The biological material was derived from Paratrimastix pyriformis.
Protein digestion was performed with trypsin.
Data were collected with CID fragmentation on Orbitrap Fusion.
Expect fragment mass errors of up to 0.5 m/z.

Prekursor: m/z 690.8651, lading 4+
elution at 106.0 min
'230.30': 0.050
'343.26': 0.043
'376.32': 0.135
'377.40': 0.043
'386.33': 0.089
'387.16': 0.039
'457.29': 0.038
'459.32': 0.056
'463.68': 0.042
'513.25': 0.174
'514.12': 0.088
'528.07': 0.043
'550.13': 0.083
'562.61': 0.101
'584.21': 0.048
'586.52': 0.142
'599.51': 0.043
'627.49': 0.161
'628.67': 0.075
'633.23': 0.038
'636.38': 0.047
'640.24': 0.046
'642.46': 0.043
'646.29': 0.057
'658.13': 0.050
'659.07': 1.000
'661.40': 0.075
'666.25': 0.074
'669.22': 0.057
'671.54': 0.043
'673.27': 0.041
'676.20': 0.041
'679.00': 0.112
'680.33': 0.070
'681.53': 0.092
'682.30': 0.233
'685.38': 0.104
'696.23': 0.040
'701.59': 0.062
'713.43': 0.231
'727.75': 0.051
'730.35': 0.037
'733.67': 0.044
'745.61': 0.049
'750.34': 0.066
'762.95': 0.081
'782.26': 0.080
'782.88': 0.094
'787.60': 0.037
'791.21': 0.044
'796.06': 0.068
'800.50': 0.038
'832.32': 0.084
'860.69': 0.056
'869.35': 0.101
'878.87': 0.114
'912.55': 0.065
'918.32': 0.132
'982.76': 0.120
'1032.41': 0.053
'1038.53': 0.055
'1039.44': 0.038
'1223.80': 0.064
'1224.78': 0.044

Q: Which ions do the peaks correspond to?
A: 376.32 y1 +K(tmt), 513.25 y2 +H, 584.21 y3 +A, 550.13 y8 2+, 386.33 b1 +(tmt)-R, 627.49 b9 2+, 782.88 b11 2+ +FY, 832.32 b12 2+ +V, 918.32 b14 2+ +GD, 982.76 b15 2+ +E, 377.40 y1 isotope

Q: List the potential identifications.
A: {"(tmt)-RQPGLEDLDFYVGDEVNAHK(tmt)": "99%"}

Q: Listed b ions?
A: b1, b9, b11, b12, b14 and b15.